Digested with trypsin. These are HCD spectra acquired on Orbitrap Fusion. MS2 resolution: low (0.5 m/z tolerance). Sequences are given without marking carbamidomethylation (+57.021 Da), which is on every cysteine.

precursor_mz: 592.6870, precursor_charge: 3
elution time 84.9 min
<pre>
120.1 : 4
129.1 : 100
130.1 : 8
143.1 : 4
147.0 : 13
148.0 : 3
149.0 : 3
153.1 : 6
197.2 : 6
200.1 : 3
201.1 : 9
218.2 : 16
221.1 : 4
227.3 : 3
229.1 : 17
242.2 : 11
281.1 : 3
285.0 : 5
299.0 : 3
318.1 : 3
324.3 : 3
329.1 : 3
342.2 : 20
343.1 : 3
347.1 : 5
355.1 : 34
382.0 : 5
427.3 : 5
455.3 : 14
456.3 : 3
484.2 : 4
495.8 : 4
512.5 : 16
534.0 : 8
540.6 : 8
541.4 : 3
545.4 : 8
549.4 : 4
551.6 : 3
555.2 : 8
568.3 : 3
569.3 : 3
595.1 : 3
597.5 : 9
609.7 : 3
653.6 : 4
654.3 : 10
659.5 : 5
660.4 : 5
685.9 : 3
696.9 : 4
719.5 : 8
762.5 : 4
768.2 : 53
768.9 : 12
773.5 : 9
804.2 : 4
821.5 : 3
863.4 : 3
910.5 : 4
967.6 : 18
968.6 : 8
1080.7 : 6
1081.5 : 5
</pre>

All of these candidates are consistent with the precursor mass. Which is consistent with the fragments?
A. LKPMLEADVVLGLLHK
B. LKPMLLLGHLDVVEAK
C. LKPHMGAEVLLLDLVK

Choose B, LKPMLLLGHLDVVEAK.

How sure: firm
Peaks accounted for: 129.1: y1-H2O+, 147.0: y1+, 201.1: y2-NH3+, 218.2: y2+, 242.2: b2+, 347.1: y3+, 355.1: y10-H2O+++, 512.5: y14+++, 545.4: y5+, 597.5: y11++, 654.3: y12++, 660.4: y6+, 719.5: y13++, 768.2: y14++, 773.5: y7+, 910.5: y8+, 967.6: y9+, 968.6: y9+ M+1, 1080.7: y10+, 1081.5: y10+ M+1